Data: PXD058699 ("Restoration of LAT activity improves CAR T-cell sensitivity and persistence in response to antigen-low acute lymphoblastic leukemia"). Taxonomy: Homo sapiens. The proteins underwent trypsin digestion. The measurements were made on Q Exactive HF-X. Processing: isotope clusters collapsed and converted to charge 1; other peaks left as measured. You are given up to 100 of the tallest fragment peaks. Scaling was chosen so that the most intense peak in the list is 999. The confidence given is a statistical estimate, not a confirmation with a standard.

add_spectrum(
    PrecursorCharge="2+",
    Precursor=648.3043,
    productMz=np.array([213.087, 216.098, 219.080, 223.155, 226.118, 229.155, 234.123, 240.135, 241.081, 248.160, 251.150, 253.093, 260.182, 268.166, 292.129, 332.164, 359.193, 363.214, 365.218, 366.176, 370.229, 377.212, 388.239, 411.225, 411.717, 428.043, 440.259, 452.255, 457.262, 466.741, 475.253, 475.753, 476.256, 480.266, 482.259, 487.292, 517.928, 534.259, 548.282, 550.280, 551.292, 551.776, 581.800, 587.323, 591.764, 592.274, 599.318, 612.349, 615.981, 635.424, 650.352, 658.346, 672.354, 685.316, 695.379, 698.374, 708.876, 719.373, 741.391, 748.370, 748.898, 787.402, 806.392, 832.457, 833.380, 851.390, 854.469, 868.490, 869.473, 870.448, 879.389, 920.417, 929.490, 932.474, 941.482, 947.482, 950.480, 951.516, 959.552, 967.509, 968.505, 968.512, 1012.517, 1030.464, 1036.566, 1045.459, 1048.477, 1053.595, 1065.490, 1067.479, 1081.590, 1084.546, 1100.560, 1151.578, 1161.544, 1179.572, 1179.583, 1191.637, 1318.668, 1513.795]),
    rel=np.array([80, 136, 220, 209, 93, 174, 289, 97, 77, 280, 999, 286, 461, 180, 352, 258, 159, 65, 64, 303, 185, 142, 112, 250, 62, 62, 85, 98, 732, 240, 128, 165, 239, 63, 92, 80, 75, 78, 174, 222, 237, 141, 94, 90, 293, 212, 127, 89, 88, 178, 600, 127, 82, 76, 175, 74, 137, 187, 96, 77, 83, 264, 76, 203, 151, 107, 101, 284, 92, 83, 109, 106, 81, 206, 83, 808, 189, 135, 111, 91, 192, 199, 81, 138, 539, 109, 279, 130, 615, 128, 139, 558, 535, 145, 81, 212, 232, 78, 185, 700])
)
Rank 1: LHDLS(+79.97)PAAYTK
Estimated probability: 99%
Error: -1.4 ppm | Backbone bonds with an ion: 7 of 10 | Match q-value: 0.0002 | Protein match: Nuclear factor of activated T-cells, cytoplasmic 1 (NFATC1, O95644) | Order taken from the database: L4-S5, P6-A7, T10-K11
Peaks accounted for:
m/z 248.160: y2
m/z 411.225: y3
m/z 482.259: y4
m/z 650.352: y6
m/z 1045.459: y9
m/z 591.764: y10^2
m/z 251.150: b2
m/z 366.176: b3
m/z 719.373: y7-H3PO4
m/z 832.457: y8-H3PO4
m/z 947.482: y9-H3PO4
m/z 1084.546: y10-H3PO4
m/z 548.282: b5-H3PO4
m/z 787.402: b8-H3PO4
m/z 950.480: b9-H3PO4
m/z 223.155: a2
m/z 599.318: p-H3PO4^2
m/z 240.135: int(PAA)